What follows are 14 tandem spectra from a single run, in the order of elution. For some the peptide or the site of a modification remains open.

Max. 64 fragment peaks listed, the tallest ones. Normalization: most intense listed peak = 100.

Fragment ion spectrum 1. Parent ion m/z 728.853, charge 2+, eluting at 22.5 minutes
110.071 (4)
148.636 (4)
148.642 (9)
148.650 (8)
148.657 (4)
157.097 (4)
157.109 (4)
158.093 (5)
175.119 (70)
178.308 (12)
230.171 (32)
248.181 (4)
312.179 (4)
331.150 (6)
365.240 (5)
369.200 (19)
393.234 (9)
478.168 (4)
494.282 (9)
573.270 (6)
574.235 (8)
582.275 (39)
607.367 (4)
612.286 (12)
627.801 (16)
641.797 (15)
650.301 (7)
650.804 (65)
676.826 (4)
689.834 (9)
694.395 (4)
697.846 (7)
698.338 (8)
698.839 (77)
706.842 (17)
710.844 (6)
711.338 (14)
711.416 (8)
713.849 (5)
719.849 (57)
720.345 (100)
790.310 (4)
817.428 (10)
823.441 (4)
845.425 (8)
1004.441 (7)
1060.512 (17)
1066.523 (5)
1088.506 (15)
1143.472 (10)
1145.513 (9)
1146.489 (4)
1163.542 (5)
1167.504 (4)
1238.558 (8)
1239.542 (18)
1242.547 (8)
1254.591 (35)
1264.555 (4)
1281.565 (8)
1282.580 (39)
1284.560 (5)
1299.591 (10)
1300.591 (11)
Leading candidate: [TMT6plex]-YTISEGGEGHR and a sodium ion in place of a proton (+21.982 Da), position not fixed by the fragments [90%]
Annotation:
m/z 110.071: immonium H
m/z 157.109: y1-H2O
m/z 158.093: y1-NH3
m/z 175.119: y1
m/z 230.171: cleaved tag
m/z 312.179: y2
m/z 365.240: a1
m/z 369.200: y3
m/z 393.234: b1
m/z 494.282: b2
m/z 607.367: b3
m/z 612.286: y6
m/z 641.797: b10 2+
m/z 694.395: b4
m/z 719.849: precursor-H2O 2+
m/z 720.345: precursor-NH3 2+
m/z 817.428: a5
m/z 845.425: b5
m/z 1060.512: a8
m/z 1088.506: b8
m/z 1254.591: a10
m/z 1282.580: b10

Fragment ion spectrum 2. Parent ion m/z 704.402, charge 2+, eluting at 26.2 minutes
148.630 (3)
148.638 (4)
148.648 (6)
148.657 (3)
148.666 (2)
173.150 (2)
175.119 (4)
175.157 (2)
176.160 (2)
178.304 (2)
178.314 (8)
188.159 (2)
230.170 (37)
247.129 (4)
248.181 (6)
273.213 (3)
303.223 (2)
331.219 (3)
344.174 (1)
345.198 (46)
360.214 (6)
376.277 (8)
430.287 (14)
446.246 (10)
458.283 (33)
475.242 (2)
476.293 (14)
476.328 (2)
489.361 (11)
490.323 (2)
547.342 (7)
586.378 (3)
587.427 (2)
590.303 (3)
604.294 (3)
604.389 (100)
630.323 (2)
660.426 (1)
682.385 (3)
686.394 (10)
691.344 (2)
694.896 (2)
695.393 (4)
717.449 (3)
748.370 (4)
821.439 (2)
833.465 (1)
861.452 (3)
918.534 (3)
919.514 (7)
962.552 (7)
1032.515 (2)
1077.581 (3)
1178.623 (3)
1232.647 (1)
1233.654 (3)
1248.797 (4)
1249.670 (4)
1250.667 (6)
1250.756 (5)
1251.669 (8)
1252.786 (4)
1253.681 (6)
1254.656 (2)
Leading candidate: [TMT6plex]-TDGSTGIGNK[TMT6plex] [90%]
Cleavages seen: 8 of 9
Order not shown by the fragments: G3-S4
Annotation:
m/z 230.170: cleaved tag
m/z 303.223: a1
m/z 331.219: b1
m/z 376.277: y1
m/z 446.246: b2
m/z 490.323: y2
m/z 547.342: y3
m/z 590.303: b4
m/z 660.426: y4
m/z 691.344: b5
m/z 695.393: precursor-H2O 2+
m/z 717.449: y5
m/z 748.370: b6
m/z 833.465: a7
m/z 861.452: b7
m/z 962.552: y8
m/z 1032.515: b9
m/z 1077.581: y9

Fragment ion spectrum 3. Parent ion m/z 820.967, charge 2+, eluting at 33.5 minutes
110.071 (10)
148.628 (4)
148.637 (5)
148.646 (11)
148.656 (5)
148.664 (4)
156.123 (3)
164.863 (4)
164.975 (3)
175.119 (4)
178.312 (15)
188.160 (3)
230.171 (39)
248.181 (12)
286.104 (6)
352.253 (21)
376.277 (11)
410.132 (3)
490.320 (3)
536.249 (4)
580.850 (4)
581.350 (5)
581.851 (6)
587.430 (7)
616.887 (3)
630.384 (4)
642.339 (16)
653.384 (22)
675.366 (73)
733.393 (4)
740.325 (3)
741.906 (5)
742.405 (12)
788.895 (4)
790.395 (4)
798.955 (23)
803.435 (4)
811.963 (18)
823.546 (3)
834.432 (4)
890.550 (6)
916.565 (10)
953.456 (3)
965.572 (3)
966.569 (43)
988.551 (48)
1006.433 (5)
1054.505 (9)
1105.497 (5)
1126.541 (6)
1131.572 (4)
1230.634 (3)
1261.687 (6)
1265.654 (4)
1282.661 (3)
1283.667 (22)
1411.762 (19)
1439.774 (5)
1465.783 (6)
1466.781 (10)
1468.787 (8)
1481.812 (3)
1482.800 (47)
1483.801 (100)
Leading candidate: [TMT6plex]-K[TMT6plex]TYDYGGK[TMT6plex] + a sodium ion in place of a proton (+21.982 Da) (site open) [90%]
Annotation:
m/z 230.171: cleaved tag
m/z 376.277: y1
m/z 490.320: y3
m/z 587.430: b1
m/z 653.384: y4
m/z 790.395: y5
m/z 811.963: precursor-H2O 2+
m/z 823.546: a3
m/z 953.456: y6
m/z 988.551: b4
m/z 1054.505: y7
m/z 1265.654: b7

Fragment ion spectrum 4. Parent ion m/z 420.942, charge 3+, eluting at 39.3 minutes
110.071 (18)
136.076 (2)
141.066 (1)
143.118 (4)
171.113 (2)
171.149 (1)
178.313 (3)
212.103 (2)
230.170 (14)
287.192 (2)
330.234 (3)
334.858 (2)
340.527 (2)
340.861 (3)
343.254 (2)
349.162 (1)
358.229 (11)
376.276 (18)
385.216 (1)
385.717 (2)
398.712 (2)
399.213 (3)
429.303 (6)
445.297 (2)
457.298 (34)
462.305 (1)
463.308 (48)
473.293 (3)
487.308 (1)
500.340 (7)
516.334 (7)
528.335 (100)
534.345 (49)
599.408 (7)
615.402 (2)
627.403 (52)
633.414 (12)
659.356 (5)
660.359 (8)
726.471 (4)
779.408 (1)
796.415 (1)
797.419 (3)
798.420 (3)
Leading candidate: [TMT6plex]-GAVAVVASK[TMT6plex] selected as M+1 [99%]
Cleavages seen: 8 of 8
Order not shown by the fragments: none
Annotation:
m/z 143.118: int(AV-CO)
m/z 171.113: int(AV)
m/z 230.170: cleaved tag
m/z 287.192: b1
m/z 330.234: a2
m/z 358.229: b2
m/z 376.276: y1
m/z 429.303: a3
m/z 445.297: y2-H2O
m/z 457.298: b3
m/z 463.308: y2
m/z 500.340: a4
m/z 516.334: y3-H2O
m/z 528.335: b4
m/z 534.345: y3
m/z 599.408: a5
m/z 615.402: y4-H2O
m/z 627.403: b5
m/z 633.414: y4
m/z 726.471: b6

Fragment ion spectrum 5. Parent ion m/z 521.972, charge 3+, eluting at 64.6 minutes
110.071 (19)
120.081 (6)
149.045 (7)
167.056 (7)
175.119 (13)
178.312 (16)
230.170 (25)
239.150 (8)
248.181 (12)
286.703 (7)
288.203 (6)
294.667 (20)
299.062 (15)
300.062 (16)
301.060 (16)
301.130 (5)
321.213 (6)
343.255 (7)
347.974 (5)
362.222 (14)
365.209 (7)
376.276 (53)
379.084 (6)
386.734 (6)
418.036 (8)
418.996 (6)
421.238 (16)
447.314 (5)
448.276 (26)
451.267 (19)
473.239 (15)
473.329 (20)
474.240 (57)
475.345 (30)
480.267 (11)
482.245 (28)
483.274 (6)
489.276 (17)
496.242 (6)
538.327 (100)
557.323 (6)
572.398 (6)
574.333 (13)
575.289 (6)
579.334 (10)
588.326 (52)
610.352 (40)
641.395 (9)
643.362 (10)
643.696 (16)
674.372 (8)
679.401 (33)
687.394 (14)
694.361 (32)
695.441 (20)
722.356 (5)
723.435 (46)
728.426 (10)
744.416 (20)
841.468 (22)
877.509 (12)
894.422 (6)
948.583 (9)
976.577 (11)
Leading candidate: [TMT6plex]-IGGH[Oxidation]LPGVHYIR [70%]; else something unlisted [30%]
Annotation:
m/z 110.071: immonium H
m/z 175.119: y1
m/z 230.170: cleaved tag
m/z 288.203: y2
m/z 294.667: y4 2+
m/z 343.255: b1
m/z 362.222: b5 2+
m/z 421.238: y7 2+
m/z 451.267: y3
m/z 557.323: b9 2+
m/z 588.326: y4
m/z 610.352: b4
m/z 687.394: y5
m/z 695.441: a5
m/z 723.435: b5
m/z 744.416: y6
m/z 841.468: y7
m/z 877.509: b7
m/z 948.583: a8
m/z 976.577: b8

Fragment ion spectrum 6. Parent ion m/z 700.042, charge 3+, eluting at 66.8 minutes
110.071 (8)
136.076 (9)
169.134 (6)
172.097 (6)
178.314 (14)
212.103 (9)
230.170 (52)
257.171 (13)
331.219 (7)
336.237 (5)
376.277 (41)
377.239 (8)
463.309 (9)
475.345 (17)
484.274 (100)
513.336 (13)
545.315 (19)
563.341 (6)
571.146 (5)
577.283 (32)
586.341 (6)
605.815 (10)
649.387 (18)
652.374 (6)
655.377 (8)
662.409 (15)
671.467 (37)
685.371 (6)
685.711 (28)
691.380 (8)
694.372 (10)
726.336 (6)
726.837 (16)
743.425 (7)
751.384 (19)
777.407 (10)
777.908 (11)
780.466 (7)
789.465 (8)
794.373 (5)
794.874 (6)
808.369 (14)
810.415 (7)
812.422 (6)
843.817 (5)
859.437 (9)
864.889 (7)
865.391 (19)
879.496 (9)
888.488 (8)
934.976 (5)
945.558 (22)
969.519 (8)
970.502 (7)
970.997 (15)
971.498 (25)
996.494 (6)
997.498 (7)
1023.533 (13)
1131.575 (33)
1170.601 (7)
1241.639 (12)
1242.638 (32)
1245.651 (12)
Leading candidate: [TMT6plex]-TVDTLEGADPSSLANK[TMT6plex] plus a sodium ion in place of a proton (+21.982 Da), site not determined [35%]; else something unlisted [65%]
Annotation:
m/z 230.170: cleaved tag
m/z 331.219: b1
m/z 376.277: y1
m/z 545.315: b3
m/z 605.815: y10 2+
m/z 694.372: precursor-NH3 3+
m/z 777.407: y13 2+
m/z 777.908: y13 2+ iso1
m/z 888.488: b6
m/z 945.558: y7

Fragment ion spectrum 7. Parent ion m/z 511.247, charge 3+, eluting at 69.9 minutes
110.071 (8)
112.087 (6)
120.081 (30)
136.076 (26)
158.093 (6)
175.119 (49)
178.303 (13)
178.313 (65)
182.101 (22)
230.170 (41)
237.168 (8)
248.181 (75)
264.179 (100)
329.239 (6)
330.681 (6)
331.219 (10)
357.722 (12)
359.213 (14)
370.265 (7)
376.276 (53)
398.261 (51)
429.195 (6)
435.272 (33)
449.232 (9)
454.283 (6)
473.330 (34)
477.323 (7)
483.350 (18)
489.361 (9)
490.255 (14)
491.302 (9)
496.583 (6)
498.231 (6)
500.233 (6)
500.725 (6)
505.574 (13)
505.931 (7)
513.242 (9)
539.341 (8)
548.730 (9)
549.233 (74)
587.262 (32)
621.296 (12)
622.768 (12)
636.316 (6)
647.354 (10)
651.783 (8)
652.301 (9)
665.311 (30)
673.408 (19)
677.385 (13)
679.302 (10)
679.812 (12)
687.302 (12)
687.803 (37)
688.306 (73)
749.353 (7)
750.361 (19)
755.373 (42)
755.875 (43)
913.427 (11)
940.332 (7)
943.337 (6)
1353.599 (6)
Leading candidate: [TMT6plex]-EMMQNPDFLR and a sodium ion in place of a proton (+21.982 Da), position not fixed by the fragments [90%]
Annotation:
m/z 112.087: immonium R-NH3
m/z 120.081: immonium F
m/z 158.093: y1-NH3
m/z 175.119: y1
m/z 230.170: cleaved tag
m/z 331.219: a1
m/z 359.213: b1
m/z 435.272: y3
m/z 490.255: b2
m/z 505.574: precursor-NH3 3+
m/z 587.262: y9 2+
m/z 621.296: b3
m/z 749.353: b4

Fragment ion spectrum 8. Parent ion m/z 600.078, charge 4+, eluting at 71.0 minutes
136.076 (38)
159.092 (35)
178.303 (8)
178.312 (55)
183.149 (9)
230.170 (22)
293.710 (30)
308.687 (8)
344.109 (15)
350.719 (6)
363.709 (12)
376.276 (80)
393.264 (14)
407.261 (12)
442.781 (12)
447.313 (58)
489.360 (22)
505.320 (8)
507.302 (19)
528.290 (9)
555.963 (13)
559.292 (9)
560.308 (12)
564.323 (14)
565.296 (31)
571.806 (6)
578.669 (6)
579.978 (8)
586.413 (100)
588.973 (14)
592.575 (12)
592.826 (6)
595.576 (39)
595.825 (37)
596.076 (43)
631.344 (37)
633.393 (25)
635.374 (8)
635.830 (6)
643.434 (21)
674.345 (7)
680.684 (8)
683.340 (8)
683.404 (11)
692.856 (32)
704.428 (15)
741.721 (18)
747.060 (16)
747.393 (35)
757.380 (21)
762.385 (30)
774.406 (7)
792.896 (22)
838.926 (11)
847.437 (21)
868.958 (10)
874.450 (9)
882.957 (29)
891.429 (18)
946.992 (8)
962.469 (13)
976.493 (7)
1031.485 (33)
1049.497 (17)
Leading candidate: [TMT6plex]-RVSAGLAENQSLSEAWAK[TMT6plex] with a sodium ion in place of a proton (+21.982 Da) (unlocalised) [90%]
Annotation:
m/z 159.092: immonium W
m/z 230.170: cleaved tag
m/z 308.687: y3-NH3 2+
m/z 350.719: b5 2+
m/z 376.276: y1
m/z 407.261: b6 2+
m/z 442.781: b7 2+
m/z 447.313: y2
m/z 507.302: b8 2+
m/z 528.290: y7 2+
m/z 564.323: b9 2+
m/z 571.806: y8 2+
m/z 595.576: precursor-H2O 4+
m/z 595.825: precursor-NH3 4+
m/z 596.076: precursor-NH3 4+ iso1
m/z 633.393: y3
m/z 635.830: y9 2+
m/z 683.404: b5-NH3
m/z 692.856: y10 2+
m/z 704.428: y4
m/z 757.380: y11 2+
m/z 792.896: y12 2+
m/z 838.926: b14-NH3 2+
m/z 847.437: b14 2+
m/z 874.450: b15-NH3 2+
m/z 882.957: b15 2+

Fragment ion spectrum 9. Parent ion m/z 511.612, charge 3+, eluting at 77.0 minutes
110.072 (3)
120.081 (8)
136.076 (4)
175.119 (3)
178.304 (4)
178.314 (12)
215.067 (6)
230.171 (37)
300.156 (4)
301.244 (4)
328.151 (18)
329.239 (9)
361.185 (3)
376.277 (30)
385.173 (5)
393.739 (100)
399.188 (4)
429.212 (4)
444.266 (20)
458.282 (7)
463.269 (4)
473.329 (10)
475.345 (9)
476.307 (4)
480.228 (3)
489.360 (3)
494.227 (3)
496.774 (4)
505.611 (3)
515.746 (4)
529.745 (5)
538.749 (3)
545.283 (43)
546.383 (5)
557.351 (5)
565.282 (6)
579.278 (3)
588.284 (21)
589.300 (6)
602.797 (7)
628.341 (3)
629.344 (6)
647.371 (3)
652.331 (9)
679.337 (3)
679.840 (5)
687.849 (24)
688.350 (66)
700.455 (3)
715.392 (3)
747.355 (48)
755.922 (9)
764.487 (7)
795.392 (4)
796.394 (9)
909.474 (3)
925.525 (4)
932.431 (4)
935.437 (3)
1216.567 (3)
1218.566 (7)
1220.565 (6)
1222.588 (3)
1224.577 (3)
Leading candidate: [TMT6plex]-VDGMDAFAVK[TMT6plex] + a sodium ion in place of a proton (+21.982 Da) (site open) [90%]
Annotation:
m/z 120.081: immonium F
m/z 230.171: cleaved tag
m/z 301.244: a1
m/z 329.239: b1
m/z 376.277: y1
m/z 444.266: b2
m/z 475.345: y2
m/z 505.611: precursor-H2O 3+
m/z 545.283: y8 2+
m/z 546.383: y3
m/z 602.797: y9 2+
m/z 764.487: y5

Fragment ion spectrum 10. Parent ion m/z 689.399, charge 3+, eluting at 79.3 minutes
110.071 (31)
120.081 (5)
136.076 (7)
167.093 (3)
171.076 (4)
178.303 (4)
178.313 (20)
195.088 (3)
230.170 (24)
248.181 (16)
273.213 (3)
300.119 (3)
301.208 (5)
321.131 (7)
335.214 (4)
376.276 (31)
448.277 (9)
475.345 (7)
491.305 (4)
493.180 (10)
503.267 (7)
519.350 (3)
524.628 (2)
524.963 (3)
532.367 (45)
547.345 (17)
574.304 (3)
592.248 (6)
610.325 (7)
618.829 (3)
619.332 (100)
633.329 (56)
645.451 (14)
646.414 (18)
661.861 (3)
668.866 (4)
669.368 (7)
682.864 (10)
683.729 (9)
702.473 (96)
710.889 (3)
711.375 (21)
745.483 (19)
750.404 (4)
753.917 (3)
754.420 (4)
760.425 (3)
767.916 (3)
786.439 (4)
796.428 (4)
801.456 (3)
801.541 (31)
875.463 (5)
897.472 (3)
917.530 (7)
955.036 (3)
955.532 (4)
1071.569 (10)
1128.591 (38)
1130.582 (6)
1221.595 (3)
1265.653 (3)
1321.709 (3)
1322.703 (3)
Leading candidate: [TMT6plex]-AFVVVGDGN[Ammonia-loss]GHVGLGVK[TMT6plex] [75%]; else something unlisted [25%]
Annotation:
m/z 110.071: immonium H
m/z 120.081: immonium F
m/z 167.093: int(GH-CO)
m/z 195.088: int(GH)
m/z 230.170: cleaved tag
m/z 273.213: a1
m/z 301.208: b1
m/z 376.276: y1
m/z 448.277: b2
m/z 475.345: y2
m/z 519.350: a3
m/z 532.367: y3
m/z 547.345: b3
m/z 633.329: b11 2+
m/z 645.451: y4
m/z 646.414: b4
m/z 682.864: b12 2+
m/z 683.729: precursor-NH3 3+
m/z 702.473: y5
m/z 710.889: y13 2+
m/z 711.375: b13 2+
m/z 745.483: b5
m/z 760.425: y14 2+
m/z 767.916: b14 2+
m/z 796.428: b15 2+
m/z 801.541: y6
m/z 917.530: b7
m/z 1071.569: b9
m/z 1128.591: b10
m/z 1265.653: b11
m/z 1321.709: y12
m/z 1322.703: y12 iso1

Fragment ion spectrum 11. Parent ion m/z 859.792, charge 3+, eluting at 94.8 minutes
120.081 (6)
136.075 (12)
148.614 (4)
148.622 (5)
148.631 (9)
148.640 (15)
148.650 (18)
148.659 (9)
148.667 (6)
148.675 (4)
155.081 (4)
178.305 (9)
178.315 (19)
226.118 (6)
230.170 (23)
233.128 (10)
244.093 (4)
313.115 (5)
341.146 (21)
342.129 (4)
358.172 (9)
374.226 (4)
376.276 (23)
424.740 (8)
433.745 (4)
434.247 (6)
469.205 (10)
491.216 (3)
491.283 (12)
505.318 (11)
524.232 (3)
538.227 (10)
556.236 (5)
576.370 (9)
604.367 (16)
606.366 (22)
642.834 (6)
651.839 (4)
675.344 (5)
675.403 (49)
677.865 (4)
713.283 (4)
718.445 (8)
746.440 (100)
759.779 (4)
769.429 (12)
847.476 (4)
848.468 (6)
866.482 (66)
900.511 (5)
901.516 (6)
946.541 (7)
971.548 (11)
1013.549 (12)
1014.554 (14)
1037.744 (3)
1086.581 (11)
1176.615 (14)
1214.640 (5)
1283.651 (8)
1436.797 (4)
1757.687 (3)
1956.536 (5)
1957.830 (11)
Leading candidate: [TMT6plex]-FNIAAPGADQSVYFPYTEK[TMT6plex] selected as M+1 [99%]
Cleavages seen: 15 of 18
Order not shown by the fragments: F1-N2, P6-G7, S11-V12
Annotation:
m/z 120.081: immonium F
m/z 136.075: immonium Y
m/z 155.081: int(PG)
m/z 226.118: int(APG)
m/z 230.170: cleaved tag
m/z 244.093: int(DQ)
m/z 341.146: int(PGAD)
m/z 376.276: y1
m/z 424.740: y5-H2O 2+
m/z 433.745: y5 2+
m/z 434.247: y5 2+ iso1
m/z 469.205: int(PGADQ)
m/z 491.216: int(PYTE)
m/z 491.283: b2
m/z 505.318: y2
m/z 556.236: int(PGADQS)
m/z 576.370: a3
m/z 604.367: b3
m/z 606.366: y3
m/z 675.403: b4
m/z 718.445: a5
m/z 746.440: b5
m/z 769.429: y4
m/z 848.468: y5-H2O
m/z 866.482: y5
m/z 900.511: b7
m/z 901.516: b7 iso1
m/z 971.548: b8
m/z 1013.549: y6
m/z 1014.554: y6 iso1
m/z 1086.581: b9
m/z 1176.615: y7
m/z 1214.640: b10
m/z 1283.651: b11-H2O

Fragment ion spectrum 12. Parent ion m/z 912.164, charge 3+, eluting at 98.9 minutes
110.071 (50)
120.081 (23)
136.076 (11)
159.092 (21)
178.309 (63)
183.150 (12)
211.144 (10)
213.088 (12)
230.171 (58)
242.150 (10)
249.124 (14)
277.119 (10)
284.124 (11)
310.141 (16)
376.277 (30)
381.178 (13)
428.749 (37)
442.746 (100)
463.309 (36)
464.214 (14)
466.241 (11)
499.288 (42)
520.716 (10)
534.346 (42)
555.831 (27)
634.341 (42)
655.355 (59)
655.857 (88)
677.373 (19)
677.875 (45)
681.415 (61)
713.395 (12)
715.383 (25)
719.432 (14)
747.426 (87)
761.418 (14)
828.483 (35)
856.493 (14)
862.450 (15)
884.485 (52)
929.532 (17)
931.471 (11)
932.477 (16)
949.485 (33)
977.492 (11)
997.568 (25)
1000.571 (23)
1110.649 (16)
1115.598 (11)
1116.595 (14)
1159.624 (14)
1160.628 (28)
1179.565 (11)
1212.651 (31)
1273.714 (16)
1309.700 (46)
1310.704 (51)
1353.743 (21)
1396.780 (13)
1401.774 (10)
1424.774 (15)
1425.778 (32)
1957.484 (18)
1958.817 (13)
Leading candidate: [TMT6plex]-FEQLHLLGEGAPPDATFFASK[TMT6plex] selected as M+1 [99%]
Cleavages seen: 16 of 20
Order not shown by the fragments: F1-Q3, G8-G10
Annotation:
m/z 110.071: immonium H
m/z 120.081: immonium F
m/z 213.088: int(PD)
m/z 230.171: cleaved tag
m/z 242.150: int(QL)
m/z 249.124: int(TF)
m/z 284.124: int(PDA)
m/z 310.141: int(PPD)
m/z 376.277: y1
m/z 381.178: int(APPD)
m/z 442.746: b5 2+
m/z 463.309: y2
m/z 499.288: b6 2+
m/z 534.346: y3
m/z 555.831: b7 2+
m/z 634.341: b3
m/z 655.355: y10 2+
m/z 655.857: y10 2+ iso1
m/z 677.373: b10 2+
m/z 677.875: b10 2+ iso1
m/z 681.415: y4
m/z 719.432: a4
m/z 747.426: b4
m/z 761.418: b12 2+
m/z 828.483: y5
m/z 856.493: a5
m/z 884.485: b5
m/z 929.532: y6
m/z 997.568: b6
m/z 1000.571: y7
m/z 1110.649: b7
m/z 1115.598: y8
m/z 1116.595: y8 iso1
m/z 1212.651: y9
m/z 1309.700: y10
m/z 1310.704: y10 iso1
m/z 1353.743: b10
m/z 1396.780: a11
m/z 1424.774: b11
m/z 1425.778: b11 iso1

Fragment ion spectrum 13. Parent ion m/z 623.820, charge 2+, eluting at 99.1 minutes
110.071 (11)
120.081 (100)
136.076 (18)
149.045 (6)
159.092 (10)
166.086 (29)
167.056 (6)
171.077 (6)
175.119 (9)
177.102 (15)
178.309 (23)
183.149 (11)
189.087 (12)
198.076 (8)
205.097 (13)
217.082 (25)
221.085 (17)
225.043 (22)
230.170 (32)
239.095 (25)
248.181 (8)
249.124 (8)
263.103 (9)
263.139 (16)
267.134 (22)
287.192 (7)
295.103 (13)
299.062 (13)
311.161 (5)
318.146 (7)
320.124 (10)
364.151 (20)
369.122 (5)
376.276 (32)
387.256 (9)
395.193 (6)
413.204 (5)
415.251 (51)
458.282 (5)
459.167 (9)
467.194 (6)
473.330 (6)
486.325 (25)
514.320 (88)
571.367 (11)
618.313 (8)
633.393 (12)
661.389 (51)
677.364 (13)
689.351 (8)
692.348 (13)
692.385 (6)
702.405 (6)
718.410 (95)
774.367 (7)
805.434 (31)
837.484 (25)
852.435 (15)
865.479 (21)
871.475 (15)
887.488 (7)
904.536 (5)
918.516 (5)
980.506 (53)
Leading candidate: [TMT6plex]-GQVFGFDTF [99%]
Cleavages seen: 8 of 8
Order not shown by the fragments: none
Annotation:
m/z 120.081: immonium F
m/z 166.086: y1
m/z 177.102: int(FG-CO)
m/z 189.087: int(DT-CO)
m/z 205.097: int(FG)
m/z 217.082: int(DT)
m/z 230.170: cleaved tag
m/z 249.124: y2-H2O
m/z 263.103: int(FD)
m/z 267.134: y2
m/z 287.192: b1
m/z 320.124: int(GFD)
m/z 364.151: y3-H2O
m/z 387.256: a2
m/z 415.251: b2
m/z 467.194: int(FGFD)
m/z 486.325: a3
m/z 514.320: b3
m/z 633.393: a4
m/z 661.389: b4
m/z 718.410: b5
m/z 837.484: a6
m/z 865.479: b6
m/z 980.506: b7

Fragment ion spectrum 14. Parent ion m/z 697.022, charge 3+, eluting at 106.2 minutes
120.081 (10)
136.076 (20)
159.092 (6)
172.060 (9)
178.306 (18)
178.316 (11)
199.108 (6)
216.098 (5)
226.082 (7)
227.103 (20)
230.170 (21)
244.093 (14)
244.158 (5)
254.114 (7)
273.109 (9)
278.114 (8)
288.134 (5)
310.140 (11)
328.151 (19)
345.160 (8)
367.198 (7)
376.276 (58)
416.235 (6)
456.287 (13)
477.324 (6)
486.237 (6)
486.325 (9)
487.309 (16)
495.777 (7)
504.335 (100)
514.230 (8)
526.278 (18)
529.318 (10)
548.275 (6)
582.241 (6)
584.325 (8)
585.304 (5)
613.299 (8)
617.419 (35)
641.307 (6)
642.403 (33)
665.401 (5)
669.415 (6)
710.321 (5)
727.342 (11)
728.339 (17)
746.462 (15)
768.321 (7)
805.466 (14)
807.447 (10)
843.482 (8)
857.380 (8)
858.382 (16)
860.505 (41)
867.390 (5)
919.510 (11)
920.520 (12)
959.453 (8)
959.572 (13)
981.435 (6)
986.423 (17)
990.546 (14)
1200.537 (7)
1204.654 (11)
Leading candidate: [TMT6plex]-ADLLYNAIEESN[Deamidated]GFFR [99%]
Cleavages seen: 11 of 15
Order not shown by the fragments: A1-D2, G13-R16
Annotation:
m/z 120.081: immonium F
m/z 136.076: immonium Y
m/z 230.170: cleaved tag
m/z 416.235: b2
m/z 526.278: y4
m/z 529.318: b3
m/z 641.307: y5
m/z 642.403: b4
m/z 710.321: y6-H2O
m/z 728.339: y6
m/z 805.466: b5
m/z 857.380: y7
m/z 919.510: b6
m/z 920.520: b6 iso1
m/z 986.423: y8
m/z 990.546: b7

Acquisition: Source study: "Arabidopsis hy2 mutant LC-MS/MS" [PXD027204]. The sample under study is from Arabidopsis thaliana. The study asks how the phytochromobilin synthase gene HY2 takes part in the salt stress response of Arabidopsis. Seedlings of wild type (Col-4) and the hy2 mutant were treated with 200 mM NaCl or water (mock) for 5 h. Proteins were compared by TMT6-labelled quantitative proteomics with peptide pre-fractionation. Sample details: strain: Col-4; material: seedlings; genotype: wild type; medium: half-strength Murashige and Skoog, 1% sucrose, agar; fraction: 5. Digested with trypsin. Instrument: Orbitrap Fusion Lumos (fragmentation by HCD).